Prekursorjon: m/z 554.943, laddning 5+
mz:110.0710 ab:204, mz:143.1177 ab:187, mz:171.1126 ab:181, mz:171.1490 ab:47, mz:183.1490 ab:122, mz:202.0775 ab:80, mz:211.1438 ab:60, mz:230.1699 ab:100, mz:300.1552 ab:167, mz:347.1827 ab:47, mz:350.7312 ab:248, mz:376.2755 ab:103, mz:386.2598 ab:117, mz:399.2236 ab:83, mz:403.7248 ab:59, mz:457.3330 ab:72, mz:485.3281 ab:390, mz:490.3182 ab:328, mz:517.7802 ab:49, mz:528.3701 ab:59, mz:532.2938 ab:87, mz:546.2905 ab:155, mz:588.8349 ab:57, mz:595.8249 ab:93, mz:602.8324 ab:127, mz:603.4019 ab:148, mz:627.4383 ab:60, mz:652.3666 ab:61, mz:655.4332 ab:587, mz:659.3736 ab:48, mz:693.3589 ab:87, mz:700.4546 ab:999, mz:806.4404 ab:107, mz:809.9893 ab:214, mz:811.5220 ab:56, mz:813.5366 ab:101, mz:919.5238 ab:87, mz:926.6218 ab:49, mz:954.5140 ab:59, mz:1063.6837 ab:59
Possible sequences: {"(+229.16)-VGVAVVGLEVPHAHIHLIPLNK(+229.16)": 0.99}
Modified residues: a TMT 6/10/11-plex tag on the N-terminus and a TMT 6/10/11-plex tag on K22; Molecular formula: C124[13C]8H218N32[15N]2O30; Share of listed intensity explained: 79%; Backbone bonds with an ion: 12 of 21; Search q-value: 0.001
Identified fragments: 376.2755 = y1; 490.3182 = y2; 603.4019 = y3; 700.4546 = y4; 350.7312 = y4^2; 813.5366 = y5; 926.6218 = y6; 1063.6837 = y7; 809.9893 = y12^2; 386.2598 = b2; 485.3281 = b3; 655.4332 = b5; 811.5220 = b7; 457.3330 = a3; 627.4383 = a5; 143.1177 = internal VA-CO; 171.1126 = internal VA; 183.1490 = internal IP-CO; 211.1438 = internal IP; 300.1552 = internal GLE; 399.2236 = internal VGLE; 693.3589 = internal PHAHIH; 110.0710 = imm H; 230.1699 = tag ion

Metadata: Source organism: Chryseobacterium sp. P567. The sample: strain: WX1; material: cells; time: 24 h; medium: doxycycline degradation medium. Protease for the digest: trypsin. Instrument used: Orbitrap Exploris 480. Fragmentation used: HCD.